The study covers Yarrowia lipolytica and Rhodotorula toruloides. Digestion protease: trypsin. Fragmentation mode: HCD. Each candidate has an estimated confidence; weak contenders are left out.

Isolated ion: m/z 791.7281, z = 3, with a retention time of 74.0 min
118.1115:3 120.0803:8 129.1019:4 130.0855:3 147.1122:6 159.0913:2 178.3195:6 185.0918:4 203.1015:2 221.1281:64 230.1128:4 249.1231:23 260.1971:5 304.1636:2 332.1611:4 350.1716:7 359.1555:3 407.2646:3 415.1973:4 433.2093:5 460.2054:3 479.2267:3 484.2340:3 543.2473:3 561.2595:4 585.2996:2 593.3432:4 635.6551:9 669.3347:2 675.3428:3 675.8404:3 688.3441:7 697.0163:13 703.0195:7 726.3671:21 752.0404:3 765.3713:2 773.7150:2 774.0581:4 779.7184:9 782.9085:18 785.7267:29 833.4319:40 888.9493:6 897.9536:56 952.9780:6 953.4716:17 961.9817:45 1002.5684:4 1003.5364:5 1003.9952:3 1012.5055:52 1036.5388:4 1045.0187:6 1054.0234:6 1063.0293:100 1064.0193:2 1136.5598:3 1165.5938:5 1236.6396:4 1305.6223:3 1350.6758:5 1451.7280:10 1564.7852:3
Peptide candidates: {"TFTTQETITNAESAREWFLK": "very high, 99%"}
Monoisotopic mass: 2372.1648 Da; Explained intensity: 84%; Cleavages seen: 15 of 19; Precursor neutral mass: 2372.162 Da; Residues the ladder does not order: E12-E16
Peak labels:
Imm-F	120.0803
y1-H2O	129.1019
y1-NH3	130.0855
y1	147.1122
Imm-W	159.0913
internal TT-H2O	185.0918
internal TT	203.1015
a2	221.1281
internal TQ	230.1128
b2	249.1231
y2	260.1971
b3-H2O	332.1611
b3	350.1716
internal TQE	359.1555
y3	407.2646
b4-H2O	433.2093
internal TTQE	460.2054
b5-H2O	561.2595
y4	593.3432
y17³⁺	675.3428
y11²⁺	675.8404
y12²⁺	726.3671
y13²⁺	782.9085
parent-H2O³⁺	785.7267
y14²⁺	833.4319
y15-H2O²⁺	888.9493
y15²⁺	897.9536
y16-H2O²⁺	952.9780
y16-NH3²⁺	953.4716
y16²⁺	961.9817
y17-NH3²⁺	1003.9952
y17²⁺	1012.5055
y18-H2O²⁺	1054.0234
y18²⁺	1063.0293
y19²⁺	1136.5598
y9	1165.5938
y10	1236.6396
y11	1350.6758
y12	1451.7280